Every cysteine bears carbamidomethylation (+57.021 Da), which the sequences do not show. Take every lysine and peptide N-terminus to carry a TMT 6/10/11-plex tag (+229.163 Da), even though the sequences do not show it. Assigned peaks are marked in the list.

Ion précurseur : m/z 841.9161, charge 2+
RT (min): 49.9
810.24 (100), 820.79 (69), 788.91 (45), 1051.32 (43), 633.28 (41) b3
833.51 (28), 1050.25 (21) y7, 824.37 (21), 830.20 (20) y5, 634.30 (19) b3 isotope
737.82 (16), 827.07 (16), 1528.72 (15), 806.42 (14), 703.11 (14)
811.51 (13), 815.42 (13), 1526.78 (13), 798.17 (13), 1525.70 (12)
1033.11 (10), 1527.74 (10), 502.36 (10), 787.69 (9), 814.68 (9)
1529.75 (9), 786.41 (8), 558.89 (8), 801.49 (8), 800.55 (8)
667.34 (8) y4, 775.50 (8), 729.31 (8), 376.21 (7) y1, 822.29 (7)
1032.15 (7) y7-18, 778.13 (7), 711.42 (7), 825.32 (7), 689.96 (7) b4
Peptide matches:
#1 CQDGYYGFSK 99%
Mods: only the fixed ones; Calculated monoisotopic mass: 1681.8176 Da; Precursor mass error: +0.0 ppm; Bond coverage: 5 of 9; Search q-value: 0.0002; Protein match: Multiple epidermal growth factor-like domains protein 9 (MEGF9, Q9H1U4); Residues: 286-295; Organism: Homo sapiens; Measured neutral mass: 1681.818 Da; Stretches of unproven order: C1-D3, G7-S9

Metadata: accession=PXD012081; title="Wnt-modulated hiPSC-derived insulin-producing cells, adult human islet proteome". Species of origin: Homo sapiens. The sample: run type: fraction series; material: hiPSC-derived pancreatic endocrine cells and adult pancreatic islets (mixed in TMT pool); extract: basic pH reversed-phase peptide fraction. Enzyme used for proteolysis: trypsin. The mass spectrometer used was Orbitrap Fusion, with CID as the fragmentation method. Fragment masses are of low resolution, good to about 0.5 m/z.